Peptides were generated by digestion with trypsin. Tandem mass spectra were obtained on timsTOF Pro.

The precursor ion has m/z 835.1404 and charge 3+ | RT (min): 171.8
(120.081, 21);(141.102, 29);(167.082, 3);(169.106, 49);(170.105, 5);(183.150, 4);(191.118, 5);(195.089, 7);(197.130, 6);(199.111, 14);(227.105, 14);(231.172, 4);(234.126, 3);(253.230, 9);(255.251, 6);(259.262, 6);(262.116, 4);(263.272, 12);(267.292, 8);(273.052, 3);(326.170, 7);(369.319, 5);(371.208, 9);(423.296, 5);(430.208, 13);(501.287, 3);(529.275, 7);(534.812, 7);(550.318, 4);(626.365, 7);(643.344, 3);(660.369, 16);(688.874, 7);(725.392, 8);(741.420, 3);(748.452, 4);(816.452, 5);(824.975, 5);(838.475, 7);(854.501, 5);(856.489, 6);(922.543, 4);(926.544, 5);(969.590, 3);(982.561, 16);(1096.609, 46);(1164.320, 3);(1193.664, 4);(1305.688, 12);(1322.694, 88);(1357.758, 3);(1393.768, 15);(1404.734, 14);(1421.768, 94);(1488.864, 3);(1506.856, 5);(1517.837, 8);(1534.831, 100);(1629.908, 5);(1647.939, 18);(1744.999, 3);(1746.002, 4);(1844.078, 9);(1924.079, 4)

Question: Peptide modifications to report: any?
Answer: Yes; a TMTpro tag on the N-terminus.

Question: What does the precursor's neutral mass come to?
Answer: Mass (neutral) 2502.399 Da, computed as (m/z − 1.00728) × 3.

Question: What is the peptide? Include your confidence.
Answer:
* [TMTpro]-HIADLAGNPEVILPVPAFNVI (confidence 0.99)

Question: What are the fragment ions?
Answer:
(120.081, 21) Imm-F;(141.102, 29) ?;(167.082, 3) ?;(169.106, 49) ?;(170.105, 5) ?;(183.150, 4) ?;(191.118, 5) ?;(195.089, 7) ?;(197.130, 6) PV internal;(199.111, 14) ?;(227.105, 14) ?;(231.172, 4) y2;(234.126, 3) ?;(253.230, 9) ?;(255.251, 6) ?;(259.262, 6) ?;(262.116, 4) FN internal;(263.272, 12) ?;(267.292, 8) ?;(273.052, 3) ?;(326.170, 7) PEV internal;(369.319, 5) ?;(371.208, 9) b4^2+;(423.296, 5) VILP internal;(430.208, 13) PAFN internal;(501.287, 3) ?;(529.275, 7) PAFNV internal;(534.812, 7) ?;(550.318, 4) ?;(626.365, 7) ?;(643.344, 3) y6-17;(660.369, 16) y6;(688.874, 7) ?;(725.392, 8) ?;(741.420, 3) b4;(748.452, 4) ?;(816.452, 5) ?;(824.975, 5) ?;(838.475, 7) ?;(854.501, 5) b5;(856.489, 6) y8;(922.543, 4) b15^2+;(926.544, 5) ?;(969.590, 3) y9;(982.561, 16) b7;(1096.609, 46) b8;(1164.320, 3) ?;(1193.664, 4) b9;(1305.688, 12) b10-17;(1322.694, 88) b10;(1357.758, 3) ?;(1393.768, 15) a11;(1404.734, 14) b11-17;(1421.768, 94) b11;(1488.864, 3) ?;(1506.856, 5) a12;(1517.837, 8) b12-17;(1534.831, 100) b12;(1629.908, 5) b13-18;(1647.939, 18) b13;(1744.999, 3) b14;(1746.002, 4) y17-17;(1844.078, 9) b15;(1924.079, 4) b16-17

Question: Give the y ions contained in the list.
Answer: y2, y6, y8 and y9.

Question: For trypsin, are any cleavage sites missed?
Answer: No site was missed.

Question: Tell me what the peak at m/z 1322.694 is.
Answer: It is b10 at m/z 1322.694: the first 10 residues (HIADLAGNPE), charge 1+.